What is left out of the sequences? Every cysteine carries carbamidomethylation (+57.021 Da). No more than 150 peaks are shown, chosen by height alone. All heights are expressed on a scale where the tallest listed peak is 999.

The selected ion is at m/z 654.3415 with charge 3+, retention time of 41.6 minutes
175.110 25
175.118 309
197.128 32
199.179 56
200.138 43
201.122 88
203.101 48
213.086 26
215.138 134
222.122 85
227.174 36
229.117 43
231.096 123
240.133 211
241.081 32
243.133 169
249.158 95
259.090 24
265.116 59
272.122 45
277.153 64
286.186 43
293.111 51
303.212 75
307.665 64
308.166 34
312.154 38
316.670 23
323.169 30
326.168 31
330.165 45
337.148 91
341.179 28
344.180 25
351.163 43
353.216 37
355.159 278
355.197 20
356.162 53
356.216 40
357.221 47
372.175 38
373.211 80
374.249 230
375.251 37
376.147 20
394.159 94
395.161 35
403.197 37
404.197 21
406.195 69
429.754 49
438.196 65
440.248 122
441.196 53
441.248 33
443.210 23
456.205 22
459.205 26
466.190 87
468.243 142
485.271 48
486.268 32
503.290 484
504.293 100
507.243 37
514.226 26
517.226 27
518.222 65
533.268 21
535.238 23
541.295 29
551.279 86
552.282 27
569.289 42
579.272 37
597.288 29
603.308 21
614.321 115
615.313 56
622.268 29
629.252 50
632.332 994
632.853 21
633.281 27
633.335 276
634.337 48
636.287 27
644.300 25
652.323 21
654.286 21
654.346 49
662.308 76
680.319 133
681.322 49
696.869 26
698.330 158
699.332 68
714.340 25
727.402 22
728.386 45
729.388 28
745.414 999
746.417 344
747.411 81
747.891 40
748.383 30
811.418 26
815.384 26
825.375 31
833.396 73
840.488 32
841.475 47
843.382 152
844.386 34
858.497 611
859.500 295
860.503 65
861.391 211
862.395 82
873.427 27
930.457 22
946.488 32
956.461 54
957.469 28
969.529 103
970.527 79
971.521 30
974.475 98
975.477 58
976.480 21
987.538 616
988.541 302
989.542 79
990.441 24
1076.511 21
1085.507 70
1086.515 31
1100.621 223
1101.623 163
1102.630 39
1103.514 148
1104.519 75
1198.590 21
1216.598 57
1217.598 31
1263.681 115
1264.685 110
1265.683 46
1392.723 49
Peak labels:
175.118 y1 +R
303.212 y2 +K
374.249 y3 +A
503.290 y4 +E
632.332 y5 +E
316.670 y5^2+
745.414 y6 +L
373.211 y6^2+
858.497 y7 +L
429.754 y7^2+
987.538 y8 +E
1100.621 y9 +L
1263.681 y10 +Y
1392.723 y11 +E
696.869 y11^2+
240.133 b2 +(pyro)-QK
355.159 b3 +D
468.243 b4 +L
569.289 b5 +T
698.330 b6 +E
861.391 b7 +Y
974.475 b8 +L
1103.514 b9 +E
1216.598 b10 +L
286.186 y2-NH3
357.221 y3-NH3
486.268 y4-NH3
614.321 y5-H2O
307.665 y5-H2O^2+
727.402 y6-H2O
728.386 y6-NH3
840.488 y7-H2O
841.475 y7-NH3
969.529 y8-H2O
485.271 y8-H2O^2+
222.122 b2-H2O
337.148 b3-H2O
551.279 b5-H2O
680.319 b6-H2O
843.382 b7-H2O
956.461 b8-H2O
1085.507 b9-H2O
1198.590 b10-H2O
440.248 a4
541.295 a5
833.396 a7
197.128 int(LT-H2O)
199.179 int(LL-CO)
200.138 int(AK)
201.122 int(DL-CO)
203.101 int(TE-CO)
213.086 int(TE-H2O)
215.138 int(LT)
227.174 int(LL)
229.117 int(DL)
231.096 int(TE)
241.081 int(EE-H2O)
243.133 int(LE)
249.158 int(YL-CO)
259.090 int(EE)
265.116 int(EY-CO)
277.153 int(YL)
293.111 int(EY)
312.154 int(DLT-H2O)
326.168 int(LTE-H2O)
330.165 int(DLT)
344.180 int(LTE)
356.216 int(LEL)
372.175 int(LEE)
376.147 int(TEY-H2O)
394.159 int(TEY)
406.195 int(EYL)
443.210 int(LEEA)
459.205 int(DLTE)
507.243 int(LTEY)
535.238 int(EYLE)
308.166 y5-H2O^2+ iso1
356.162 b3 iso1
375.251 y3 iso1
395.161 int(TEY) iso1
441.248 a4 iso1
504.293 y4 iso1
552.282 b5-H2O iso1
633.335 y5 iso1
634.337 y5 iso2
681.322 b6-H2O iso1
699.332 b6 iso1
729.388 y6-NH3 iso1
746.417 y6 iso1
844.386 b7-H2O iso1
859.500 y7 iso1
860.503 y7 iso2
862.395 b7 iso1
957.469 b8-H2O iso1
970.527 y8-H2O iso1
975.477 b8 iso1
976.480 b8 iso2
988.541 y8 iso1
989.542 y8 iso2
1086.515 b9-H2O iso1
1101.623 y9 iso1
1102.630 y9 iso2
1104.519 b9 iso1
1217.598 b10 iso1
1264.685 y10 iso1
1265.683 y10 iso2
Shortlist:
* (pyro)-QKDLTEYLELLEEAKR (very high)
Modifications: cyclisation to pyroglutamate on the N-terminus
Chemical formula: C87H141N21O30
Calculated monoisotopic mass: 1960.0153 Da
Explained intensity: 89%
Bonds covered: 14 of 15
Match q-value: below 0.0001
Measured neutral mass: 1960.003 Da
Residues the ladder does not order: Q1-K2

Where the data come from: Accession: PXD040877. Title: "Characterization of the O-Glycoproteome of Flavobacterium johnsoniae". Sample organism: Flavobacterium johnsoniae UW101. Protease for the digest: trypsin. The experiment used Orbitrap Fusion Lumos as its mass spectrometer.